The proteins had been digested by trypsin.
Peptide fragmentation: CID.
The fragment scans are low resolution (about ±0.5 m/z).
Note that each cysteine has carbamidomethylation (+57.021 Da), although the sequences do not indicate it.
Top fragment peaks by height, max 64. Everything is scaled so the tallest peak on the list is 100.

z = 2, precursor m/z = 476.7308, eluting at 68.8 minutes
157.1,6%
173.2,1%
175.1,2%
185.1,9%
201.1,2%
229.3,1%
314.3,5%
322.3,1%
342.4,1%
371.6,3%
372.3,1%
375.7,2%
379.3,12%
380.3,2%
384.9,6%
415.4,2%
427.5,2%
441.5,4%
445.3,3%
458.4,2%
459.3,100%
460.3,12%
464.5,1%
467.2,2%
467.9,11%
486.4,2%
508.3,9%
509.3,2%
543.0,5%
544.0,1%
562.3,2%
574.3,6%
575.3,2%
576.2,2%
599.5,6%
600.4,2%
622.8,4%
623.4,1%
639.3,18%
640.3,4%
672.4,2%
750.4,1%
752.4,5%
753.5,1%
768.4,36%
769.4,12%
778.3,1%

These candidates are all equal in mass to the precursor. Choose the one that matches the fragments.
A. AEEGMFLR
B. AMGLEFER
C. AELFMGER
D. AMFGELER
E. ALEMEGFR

Candidate E, ALEMEGFR. Matched b and y ions: 6 for A, 5 for B, 7 for C, 5 for D and 13 for E.

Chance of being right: 0.99
Fragment annotation:
175.1 → y1 +R
379.3 → y3 +GF
508.3 → y4 +E
639.3 → y5 +M
768.4 → y6 +E
384.9 → y6^2
441.5 → y7^2 +L
185.1 → b2 +AL
314.3 → b3 +E
445.3 → b4 +M
574.3 → b5 +E
375.7 → y6-H2O^2
467.9 → precursor-H2O^2
380.3 → y3 13C
509.3 → y4 13C
575.3 → b5 13C
640.3 → y5 13C
769.4 → y6 13C